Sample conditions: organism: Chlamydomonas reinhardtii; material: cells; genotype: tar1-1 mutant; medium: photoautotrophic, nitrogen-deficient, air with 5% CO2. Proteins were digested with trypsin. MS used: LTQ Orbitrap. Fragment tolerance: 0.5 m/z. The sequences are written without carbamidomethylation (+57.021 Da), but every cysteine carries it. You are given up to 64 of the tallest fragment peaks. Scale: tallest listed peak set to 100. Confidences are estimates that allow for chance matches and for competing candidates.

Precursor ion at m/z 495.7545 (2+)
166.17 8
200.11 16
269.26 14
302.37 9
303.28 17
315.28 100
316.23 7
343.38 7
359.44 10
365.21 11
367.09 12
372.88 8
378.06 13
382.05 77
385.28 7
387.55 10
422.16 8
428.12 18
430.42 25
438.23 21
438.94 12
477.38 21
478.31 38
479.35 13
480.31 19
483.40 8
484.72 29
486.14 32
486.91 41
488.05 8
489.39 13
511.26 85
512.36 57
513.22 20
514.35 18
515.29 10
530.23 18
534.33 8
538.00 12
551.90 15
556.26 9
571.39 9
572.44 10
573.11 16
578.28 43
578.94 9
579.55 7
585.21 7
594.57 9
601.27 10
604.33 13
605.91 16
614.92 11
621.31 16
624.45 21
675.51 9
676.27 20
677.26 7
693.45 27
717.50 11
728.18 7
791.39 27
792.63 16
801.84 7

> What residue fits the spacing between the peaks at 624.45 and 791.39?
The gap is 166.94, which matches serine (S) with phosphorylation, residue mass 167.00.

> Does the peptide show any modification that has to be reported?
Yes. Present: phosphorylation on S3.

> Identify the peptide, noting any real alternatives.
AQS[+79.9663]LPVPAK, 0.99

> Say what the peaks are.
200.11 is b2, 269.26 is b3-H3PO4, 315.28 is y3, 367.09 is b3, 382.05 is b4-H3PO4, 480.31 is b4, 486.91 is parent-H2O(2+), 511.26 is y5, 578.28 is b6-H3PO4, 624.45 is y6, 675.51 is b7-H3PO4, 676.27 is b6, 677.26 is b6 M+1, 693.45 is y7-H3PO4, 791.39 is y7

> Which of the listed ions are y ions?
y3, y5, y6 and y7.

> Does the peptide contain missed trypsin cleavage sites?
The peptide contains none.

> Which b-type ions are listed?
b2, b3, b4 and b6.

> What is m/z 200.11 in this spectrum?
That peak, m/z 200.11, is b2: the first 2 residues (AQ), charge 1+.